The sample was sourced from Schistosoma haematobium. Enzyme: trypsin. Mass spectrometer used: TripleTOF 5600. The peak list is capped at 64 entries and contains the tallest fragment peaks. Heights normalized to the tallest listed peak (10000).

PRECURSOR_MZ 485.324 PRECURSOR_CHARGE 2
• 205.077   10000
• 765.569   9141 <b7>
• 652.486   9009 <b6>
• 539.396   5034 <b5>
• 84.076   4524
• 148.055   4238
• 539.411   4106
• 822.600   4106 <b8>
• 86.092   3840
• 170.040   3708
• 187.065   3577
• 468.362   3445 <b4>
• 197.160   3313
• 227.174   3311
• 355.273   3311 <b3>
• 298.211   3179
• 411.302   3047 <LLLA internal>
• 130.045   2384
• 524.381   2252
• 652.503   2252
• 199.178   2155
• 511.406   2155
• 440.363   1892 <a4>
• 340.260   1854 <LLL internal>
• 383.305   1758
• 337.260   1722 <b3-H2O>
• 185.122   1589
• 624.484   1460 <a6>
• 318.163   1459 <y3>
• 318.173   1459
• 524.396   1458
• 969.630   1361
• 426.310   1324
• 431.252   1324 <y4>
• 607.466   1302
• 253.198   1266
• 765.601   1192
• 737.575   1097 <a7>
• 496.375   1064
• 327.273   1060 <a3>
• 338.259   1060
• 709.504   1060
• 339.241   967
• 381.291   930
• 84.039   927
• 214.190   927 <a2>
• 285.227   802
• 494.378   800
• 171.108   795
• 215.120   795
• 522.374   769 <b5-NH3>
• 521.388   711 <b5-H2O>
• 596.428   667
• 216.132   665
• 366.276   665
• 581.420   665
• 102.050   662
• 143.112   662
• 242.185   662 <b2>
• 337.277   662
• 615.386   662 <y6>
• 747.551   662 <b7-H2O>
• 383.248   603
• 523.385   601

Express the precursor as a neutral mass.
Using (m/z − 1.00728) × 2, the mass is 968.633 Da.

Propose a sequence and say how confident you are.
KLLLALLGE
Confidence: very strong, 98%
Not ruled out: none found

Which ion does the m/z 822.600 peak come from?
The peak at m/z 822.600 is assigned to b8, which represents the first 8 residues (KLLLALLG), charge 1+.

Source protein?
Annexin A5, variant 2 (ANXA5_1, A0A922IJE3), residues 332 to 340.

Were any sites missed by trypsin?
Number missed: 1, directly after K1.

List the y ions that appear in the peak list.
y3, y4 and y6.